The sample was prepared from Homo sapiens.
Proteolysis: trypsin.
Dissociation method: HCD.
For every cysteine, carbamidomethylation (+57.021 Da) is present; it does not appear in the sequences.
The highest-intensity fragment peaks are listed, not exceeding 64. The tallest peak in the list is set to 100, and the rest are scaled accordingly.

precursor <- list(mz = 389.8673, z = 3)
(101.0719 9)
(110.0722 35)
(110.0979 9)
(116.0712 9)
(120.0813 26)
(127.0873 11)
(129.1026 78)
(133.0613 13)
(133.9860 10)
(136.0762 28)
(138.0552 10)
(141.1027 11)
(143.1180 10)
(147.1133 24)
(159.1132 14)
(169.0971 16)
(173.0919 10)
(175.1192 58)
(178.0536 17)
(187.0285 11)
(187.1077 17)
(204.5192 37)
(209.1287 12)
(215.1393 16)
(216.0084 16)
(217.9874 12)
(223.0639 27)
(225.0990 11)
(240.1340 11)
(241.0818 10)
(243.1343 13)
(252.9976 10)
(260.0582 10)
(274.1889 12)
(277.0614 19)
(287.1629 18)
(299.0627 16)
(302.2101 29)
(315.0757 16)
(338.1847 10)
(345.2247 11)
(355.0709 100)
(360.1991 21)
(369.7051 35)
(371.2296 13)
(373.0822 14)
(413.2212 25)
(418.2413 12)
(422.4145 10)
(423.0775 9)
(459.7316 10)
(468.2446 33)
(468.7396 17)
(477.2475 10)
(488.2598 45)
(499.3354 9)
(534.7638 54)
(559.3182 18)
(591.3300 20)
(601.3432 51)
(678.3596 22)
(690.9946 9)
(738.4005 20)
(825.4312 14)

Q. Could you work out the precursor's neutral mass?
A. With 1.00728 as the proton mass, (m/z − 1.00728) × 3 = 1166.580 Da.

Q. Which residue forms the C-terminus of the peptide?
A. Residue: arginine (R).

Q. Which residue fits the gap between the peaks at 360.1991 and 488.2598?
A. The difference is 128.0607, which corresponds to glutamine (Q), residue mass 128.0586.

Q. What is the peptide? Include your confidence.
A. VDQSHLQANR
Estimated confidence: 99%
Close rivals: none close

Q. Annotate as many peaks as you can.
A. 101.0719 -> imm(Q), 110.0722 -> imm(H), 175.1192 -> y1, 187.1077 -> a2, 338.1847 -> internal SHL, 360.1991 -> y3, 369.7051 -> y6++, 413.2212 -> y7++, 468.2446 -> y8-H2O++, 468.7396 -> y8-NH3++, 477.2475 -> y8++, 488.2598 -> y4, 534.7638 -> y9++, 601.3432 -> y5, 738.4005 -> y6, 825.4312 -> y7

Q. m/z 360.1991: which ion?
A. The ion y3 accounts for m/z 360.1991: the last 3 residues (ANR), charge 1+.